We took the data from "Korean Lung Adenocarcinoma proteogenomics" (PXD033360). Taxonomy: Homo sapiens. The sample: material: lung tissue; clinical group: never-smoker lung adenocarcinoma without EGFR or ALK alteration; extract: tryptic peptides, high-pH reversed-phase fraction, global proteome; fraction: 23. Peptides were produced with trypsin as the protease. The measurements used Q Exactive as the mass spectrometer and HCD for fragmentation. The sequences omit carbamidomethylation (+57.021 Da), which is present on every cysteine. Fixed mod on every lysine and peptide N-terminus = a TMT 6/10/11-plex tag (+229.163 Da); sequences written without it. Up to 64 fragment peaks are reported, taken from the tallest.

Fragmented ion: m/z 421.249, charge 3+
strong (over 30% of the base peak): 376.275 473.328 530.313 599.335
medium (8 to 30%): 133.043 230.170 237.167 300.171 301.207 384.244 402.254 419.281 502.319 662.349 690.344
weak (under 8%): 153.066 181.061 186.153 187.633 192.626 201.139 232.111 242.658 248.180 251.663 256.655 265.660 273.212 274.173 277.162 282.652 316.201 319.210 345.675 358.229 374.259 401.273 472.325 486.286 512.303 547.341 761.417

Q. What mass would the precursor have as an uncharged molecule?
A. By the relation M = (m/z − 1.00728) × 3, M is 1260.725 Da.

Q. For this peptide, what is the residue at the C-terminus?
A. Residue: lysine (K).

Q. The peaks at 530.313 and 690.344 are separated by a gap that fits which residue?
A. gap=160.031; residue=cysteine (C) with carbamidomethylation; residue mass=160.031

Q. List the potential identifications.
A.
* ATQCVPK (confident, 99%)

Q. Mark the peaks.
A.
| m/z | ion |
|---|---|
| 133.04 | C(cam) immonium |
| 230.17 | tag ion |
| 237.17 | y2++ |
| 273.21 | a1 |
| 301.21 | b1 |
| 374.26 | a2 |
| 376.28 | y1 |
| 384.24 | b2-H2O |
| 402.25 | b2 |
| 473.33 | y2 |
| 502.32 | a3 |
| 512.30 | b3-H2O |
| 530.31 | b3 |
| 662.35 | a4 |
| 690.34 | b4 |

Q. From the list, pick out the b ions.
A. b1, b2, b3 and b4.

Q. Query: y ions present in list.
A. y1 and y2.